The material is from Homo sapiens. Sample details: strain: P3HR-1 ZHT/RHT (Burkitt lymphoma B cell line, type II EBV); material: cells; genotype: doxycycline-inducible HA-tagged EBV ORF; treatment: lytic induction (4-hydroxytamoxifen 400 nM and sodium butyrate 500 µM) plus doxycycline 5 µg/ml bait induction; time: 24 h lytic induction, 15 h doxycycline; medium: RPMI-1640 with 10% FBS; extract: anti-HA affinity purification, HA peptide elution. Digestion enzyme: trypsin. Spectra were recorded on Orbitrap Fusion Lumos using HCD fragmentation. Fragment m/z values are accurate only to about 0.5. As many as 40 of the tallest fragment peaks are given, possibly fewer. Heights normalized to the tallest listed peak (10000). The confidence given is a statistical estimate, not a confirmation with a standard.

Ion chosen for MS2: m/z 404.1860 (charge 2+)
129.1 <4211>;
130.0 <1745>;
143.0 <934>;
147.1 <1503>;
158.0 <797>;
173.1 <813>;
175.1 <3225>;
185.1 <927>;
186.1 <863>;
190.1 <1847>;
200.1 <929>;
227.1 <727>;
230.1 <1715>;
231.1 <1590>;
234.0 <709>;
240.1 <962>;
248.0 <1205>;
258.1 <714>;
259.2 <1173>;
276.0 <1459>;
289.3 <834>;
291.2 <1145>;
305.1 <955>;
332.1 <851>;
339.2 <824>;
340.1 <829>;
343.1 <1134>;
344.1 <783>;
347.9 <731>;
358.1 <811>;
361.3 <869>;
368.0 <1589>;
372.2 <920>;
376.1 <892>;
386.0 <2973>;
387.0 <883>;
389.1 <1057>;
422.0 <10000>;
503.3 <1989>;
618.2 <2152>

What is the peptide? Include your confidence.
#1 QAADQM[Oxidation]K (0.90)

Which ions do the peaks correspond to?
y1 = 147.1, y3 = 422.0, y6(2+) = 340.1, b2 = 200.1, b4 = 386.0, y1-H2O = 129.1, y2-H2O = 276.0, b4+i = 387.0

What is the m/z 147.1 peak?
m/z 147.1 corresponds to y1, i.e. the last residue (K), charge 1+.

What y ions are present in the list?
y1, y3 and y6.

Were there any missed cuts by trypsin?
Zero missed sites.

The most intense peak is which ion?
At m/z 422.0 the ion is y3, which denotes the last 3 residues (QMK), charge 1+.